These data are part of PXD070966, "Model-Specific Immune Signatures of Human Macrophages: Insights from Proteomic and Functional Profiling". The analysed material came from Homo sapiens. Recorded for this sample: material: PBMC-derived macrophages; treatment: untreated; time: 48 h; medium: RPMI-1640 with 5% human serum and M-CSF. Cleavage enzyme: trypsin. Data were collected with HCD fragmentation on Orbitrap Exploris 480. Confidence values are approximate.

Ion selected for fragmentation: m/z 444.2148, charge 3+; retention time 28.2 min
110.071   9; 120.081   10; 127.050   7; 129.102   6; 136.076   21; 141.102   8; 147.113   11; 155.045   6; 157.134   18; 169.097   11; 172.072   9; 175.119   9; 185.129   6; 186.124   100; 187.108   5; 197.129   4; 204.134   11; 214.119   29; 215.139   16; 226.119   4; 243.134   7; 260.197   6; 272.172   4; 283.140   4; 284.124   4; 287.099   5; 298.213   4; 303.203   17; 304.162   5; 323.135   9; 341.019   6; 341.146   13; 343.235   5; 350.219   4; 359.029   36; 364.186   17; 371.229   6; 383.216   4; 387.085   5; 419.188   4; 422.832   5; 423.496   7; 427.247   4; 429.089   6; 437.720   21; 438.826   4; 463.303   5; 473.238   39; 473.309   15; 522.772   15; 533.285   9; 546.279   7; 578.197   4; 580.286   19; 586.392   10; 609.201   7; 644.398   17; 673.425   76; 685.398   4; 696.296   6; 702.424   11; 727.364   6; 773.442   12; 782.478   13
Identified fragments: immonium H at 110.071, immonium F at 120.081, b2-NH3 at 155.045, b2 at 172.072, y1 at 175.119, y2 at 272.172, b3 at 287.099, y5²⁺ at 364.186, y6²⁺ at 437.720, y7²⁺ at 473.238, y8²⁺ at 522.772, y4 at 533.285, y9²⁺ at 580.286, y5 at 727.364
Putative peptide: GNDVAFH(+57.02)FNPR (fairly high)
Modifications: carbamidomethylation on H7
Intensity explained: 23%
Backbone bonds with an ion: 8 of 10
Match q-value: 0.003
Protein match: Galectin-3 (LGALS3, P17931)
Protein positions: 152-162
Stretches of unproven order: G1-N2, F8-N9